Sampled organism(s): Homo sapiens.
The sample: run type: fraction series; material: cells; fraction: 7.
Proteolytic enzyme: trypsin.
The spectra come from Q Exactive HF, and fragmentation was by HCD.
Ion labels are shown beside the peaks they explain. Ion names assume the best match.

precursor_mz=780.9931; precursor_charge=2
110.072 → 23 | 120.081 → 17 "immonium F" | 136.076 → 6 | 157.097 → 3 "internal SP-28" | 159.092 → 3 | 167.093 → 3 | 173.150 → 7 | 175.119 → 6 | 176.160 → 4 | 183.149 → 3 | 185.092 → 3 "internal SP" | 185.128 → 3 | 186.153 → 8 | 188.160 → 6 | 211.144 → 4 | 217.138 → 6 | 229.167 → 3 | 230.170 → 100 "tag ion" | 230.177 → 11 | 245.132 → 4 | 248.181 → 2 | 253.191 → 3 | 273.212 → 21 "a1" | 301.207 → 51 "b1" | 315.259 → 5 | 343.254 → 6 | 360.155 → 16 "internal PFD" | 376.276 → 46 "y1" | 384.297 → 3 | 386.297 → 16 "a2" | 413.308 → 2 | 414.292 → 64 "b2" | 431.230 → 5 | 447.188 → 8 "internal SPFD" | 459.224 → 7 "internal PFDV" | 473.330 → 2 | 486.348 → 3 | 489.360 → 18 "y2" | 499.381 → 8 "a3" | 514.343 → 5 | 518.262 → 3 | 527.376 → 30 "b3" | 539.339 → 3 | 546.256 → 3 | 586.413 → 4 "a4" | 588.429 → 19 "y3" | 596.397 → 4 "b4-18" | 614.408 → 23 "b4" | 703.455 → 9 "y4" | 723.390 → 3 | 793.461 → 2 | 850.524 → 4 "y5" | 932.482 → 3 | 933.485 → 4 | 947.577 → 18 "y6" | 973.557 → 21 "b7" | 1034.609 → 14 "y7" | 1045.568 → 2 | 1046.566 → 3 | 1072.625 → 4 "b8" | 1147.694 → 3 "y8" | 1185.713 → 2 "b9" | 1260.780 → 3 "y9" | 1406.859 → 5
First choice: [TMT6plex]-ALISPFDVIK[TMT6plex] (0.99)
Mods: a TMT 6/10/11-plex tag on the N-terminus and a TMT 6/10/11-plex tag on K10; Theoretical neutral mass: 1559.9693 Da; Mass error: +1.5 ppm; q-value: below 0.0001; Order not fixed by the main ion series: none